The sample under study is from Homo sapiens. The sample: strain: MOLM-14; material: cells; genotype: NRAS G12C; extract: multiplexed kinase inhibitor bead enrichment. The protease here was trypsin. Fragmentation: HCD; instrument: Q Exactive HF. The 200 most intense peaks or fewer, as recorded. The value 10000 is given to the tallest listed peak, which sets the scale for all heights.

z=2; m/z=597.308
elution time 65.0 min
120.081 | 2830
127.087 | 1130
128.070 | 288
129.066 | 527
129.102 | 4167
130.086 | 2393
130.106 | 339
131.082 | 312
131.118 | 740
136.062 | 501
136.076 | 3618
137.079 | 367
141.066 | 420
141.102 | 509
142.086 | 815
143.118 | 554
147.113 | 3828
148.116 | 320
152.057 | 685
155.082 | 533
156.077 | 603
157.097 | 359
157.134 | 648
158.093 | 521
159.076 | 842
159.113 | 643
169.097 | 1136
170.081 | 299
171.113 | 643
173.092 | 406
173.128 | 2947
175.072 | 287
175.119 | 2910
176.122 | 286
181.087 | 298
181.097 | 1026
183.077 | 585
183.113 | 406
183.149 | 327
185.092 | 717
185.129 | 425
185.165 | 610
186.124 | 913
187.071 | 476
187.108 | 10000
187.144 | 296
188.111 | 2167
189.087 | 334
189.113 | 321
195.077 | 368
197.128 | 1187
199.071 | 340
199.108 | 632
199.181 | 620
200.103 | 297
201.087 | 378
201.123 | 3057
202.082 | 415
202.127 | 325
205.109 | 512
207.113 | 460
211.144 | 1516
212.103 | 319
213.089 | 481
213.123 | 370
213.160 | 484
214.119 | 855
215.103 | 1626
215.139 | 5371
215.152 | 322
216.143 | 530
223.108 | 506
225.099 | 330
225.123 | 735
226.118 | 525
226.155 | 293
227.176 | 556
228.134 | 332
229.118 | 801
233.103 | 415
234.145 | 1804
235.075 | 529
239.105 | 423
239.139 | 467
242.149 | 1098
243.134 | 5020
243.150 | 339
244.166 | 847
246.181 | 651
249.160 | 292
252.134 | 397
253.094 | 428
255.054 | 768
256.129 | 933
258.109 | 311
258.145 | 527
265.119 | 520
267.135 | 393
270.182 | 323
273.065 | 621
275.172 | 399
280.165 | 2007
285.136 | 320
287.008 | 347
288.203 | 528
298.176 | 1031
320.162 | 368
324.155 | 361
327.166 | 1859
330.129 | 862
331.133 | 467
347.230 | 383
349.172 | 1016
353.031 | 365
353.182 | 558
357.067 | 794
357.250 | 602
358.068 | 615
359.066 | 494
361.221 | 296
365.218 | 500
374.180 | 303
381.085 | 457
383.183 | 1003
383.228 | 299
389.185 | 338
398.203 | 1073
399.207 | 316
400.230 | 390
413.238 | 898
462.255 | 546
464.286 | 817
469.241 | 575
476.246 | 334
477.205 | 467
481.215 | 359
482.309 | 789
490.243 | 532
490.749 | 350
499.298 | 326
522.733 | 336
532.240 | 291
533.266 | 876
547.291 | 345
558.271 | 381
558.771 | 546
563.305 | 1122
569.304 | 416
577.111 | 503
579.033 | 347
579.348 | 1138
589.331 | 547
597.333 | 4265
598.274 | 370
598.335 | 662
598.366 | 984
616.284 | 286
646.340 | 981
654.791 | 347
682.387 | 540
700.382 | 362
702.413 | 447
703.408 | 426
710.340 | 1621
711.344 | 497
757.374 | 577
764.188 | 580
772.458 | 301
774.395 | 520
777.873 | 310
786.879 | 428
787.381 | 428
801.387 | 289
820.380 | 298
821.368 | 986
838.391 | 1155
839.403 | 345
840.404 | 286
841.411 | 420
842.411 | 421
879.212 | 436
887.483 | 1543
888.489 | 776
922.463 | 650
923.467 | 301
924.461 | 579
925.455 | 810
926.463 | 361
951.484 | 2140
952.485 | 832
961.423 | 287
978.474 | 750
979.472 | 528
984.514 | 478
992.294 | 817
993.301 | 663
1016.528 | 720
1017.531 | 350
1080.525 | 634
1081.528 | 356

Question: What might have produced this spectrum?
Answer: IELQM[Oxidation]TLDSK (secure)

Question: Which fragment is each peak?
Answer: 129.102 = y1-H2O, 130.086 = y1-NH3, 130.106 = y1-H2O 13C, 147.113 = y1, 148.116 = y1 13C, 215.139 = a2, 216.143 = a2 13C, 225.123 = b2-H2O, 234.145 = y2, 243.134 = b2, 349.172 = y3, 389.185 = internal LQM[Oxidation], 462.255 = y4, 476.246 = y8++, 477.205 = internal M[Oxidation]TLD, 563.305 = y5, 646.340 = y6-CH4SO, 710.340 = y6, 711.344 = y6 13C, 774.395 = y7-CH4SO, 820.380 = y7-H2O, 821.368 = y7-NH3, 838.391 = y7, 887.483 = y8-CH4SO, 888.489 = y8-CH4SO 13C, 951.484 = y8, 952.485 = y8 13C, 1016.528 = y9-CH4SO, 1017.531 = y9-CH4SO 13C, 1080.525 = y9, 1081.528 = y9 13C

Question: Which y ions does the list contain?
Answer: y1, y2, y3, y4, y5, y6, y7, y8 and y9.